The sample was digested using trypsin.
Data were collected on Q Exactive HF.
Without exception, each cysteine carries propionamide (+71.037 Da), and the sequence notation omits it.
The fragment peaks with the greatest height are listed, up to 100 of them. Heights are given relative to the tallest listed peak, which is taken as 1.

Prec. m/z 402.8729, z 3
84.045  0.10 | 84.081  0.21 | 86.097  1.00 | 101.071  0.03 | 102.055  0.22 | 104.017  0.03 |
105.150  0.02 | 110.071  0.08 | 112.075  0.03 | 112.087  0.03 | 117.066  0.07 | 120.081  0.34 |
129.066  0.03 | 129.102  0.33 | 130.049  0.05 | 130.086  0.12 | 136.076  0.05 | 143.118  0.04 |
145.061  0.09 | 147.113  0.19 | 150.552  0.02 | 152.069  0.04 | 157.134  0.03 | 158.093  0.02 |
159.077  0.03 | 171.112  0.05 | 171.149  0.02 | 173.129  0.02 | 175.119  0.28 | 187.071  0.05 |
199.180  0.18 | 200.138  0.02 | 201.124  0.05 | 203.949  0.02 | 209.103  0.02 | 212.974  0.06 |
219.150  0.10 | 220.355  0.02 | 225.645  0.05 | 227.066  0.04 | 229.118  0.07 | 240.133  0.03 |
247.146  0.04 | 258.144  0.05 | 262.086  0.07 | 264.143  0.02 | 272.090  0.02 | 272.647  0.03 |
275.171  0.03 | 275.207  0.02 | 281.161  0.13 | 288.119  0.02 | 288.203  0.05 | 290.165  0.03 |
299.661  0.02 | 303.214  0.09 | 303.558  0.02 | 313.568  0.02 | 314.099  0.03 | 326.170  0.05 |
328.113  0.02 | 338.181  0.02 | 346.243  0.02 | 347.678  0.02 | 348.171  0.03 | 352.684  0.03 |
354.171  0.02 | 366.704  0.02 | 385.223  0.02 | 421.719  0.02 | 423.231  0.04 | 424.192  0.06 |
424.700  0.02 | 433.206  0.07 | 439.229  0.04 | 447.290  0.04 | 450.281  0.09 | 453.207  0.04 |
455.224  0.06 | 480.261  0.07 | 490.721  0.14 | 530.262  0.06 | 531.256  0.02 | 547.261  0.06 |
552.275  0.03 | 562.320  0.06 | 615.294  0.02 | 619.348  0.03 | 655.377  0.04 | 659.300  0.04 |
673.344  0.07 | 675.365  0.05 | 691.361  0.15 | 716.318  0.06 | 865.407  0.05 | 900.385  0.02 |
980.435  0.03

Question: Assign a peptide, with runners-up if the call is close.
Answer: {"LLDCEDTAKK": "near certain"}

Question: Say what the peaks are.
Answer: 86.097 L/I immonium | 129.102 y1-H2O+ | 102.055 E immonium | 84.081 K-NH3 immonium | 147.113 y1+ | 199.180 a2+ | 691.361 y6+ | 490.721 y8++ | 130.086 y1-NH3+ | 84.045 E-H2O immonium | 673.344 y6-H2O+ | 433.206 y7++ | 547.261 y9++ | 562.320 y5+ | 865.407 y7+ | 447.290 y4+ | 980.435 y8+ | 275.207 y2+ | 288.119 int DTA | 346.243 y3+

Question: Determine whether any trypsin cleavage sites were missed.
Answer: 1, located after K9.

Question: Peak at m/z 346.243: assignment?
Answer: At m/z 346.243 the ion is y3+, which denotes the last 3 residues (AKK), charge 1+.